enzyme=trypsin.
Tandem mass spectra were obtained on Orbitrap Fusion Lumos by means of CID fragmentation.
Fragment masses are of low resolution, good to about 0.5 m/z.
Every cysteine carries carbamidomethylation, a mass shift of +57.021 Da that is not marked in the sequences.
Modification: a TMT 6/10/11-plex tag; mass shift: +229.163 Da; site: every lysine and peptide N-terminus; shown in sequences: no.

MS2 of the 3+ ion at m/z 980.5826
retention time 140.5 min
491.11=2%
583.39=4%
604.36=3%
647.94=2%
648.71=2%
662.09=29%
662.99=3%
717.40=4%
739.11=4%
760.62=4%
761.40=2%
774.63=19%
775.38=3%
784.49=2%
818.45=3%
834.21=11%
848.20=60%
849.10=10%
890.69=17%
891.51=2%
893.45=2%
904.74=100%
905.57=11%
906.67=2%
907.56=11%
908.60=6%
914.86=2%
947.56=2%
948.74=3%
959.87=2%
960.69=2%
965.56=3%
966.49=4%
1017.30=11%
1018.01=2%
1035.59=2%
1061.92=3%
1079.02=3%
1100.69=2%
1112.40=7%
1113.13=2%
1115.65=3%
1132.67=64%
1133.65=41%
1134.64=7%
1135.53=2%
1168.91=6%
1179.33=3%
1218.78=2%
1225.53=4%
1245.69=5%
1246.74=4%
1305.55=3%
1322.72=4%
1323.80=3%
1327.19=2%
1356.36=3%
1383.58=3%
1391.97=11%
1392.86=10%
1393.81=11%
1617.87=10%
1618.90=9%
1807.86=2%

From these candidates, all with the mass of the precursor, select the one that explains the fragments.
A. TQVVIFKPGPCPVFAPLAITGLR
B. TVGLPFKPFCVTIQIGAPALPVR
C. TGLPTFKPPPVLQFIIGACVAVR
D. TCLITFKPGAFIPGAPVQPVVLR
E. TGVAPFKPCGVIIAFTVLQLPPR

D, i.e. TCLITFKPGAFIPGAPVQPVVLR. In terms of matched b and y ions, the counts are 4 for A, 5 for B, 5 for C, 29 for D and 3 for E.

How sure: confident, 99%
Ion assignments: 904.74 = b12^2, 1132.67 = y11, 848.20 = b11^2, 1133.65 = y11 M+1, 662.09 = b7^2, 774.63 = b10^2, 907.56 = y8, 1017.30 = b15^2, 1617.87 = y16, 1618.90 = y16 M+1, 1112.40 = y19^2, 908.60 = y8 M+1, 1168.91 = y20^2, 1245.69 = y12, 717.40 = b4, 739.11 = b9^2, 1322.72 = b7, 1225.53 = y21^2, 583.39 = y5, 1246.74 = y12 M+1, 1179.33 = b18^2, 965.56 = b6, 1383.58 = b22^2, 1323.80 = b7 M+1, 818.45 = b5, 604.36 = b3, 1061.92 = y18^2, 491.11 = b2, 1035.59 = y10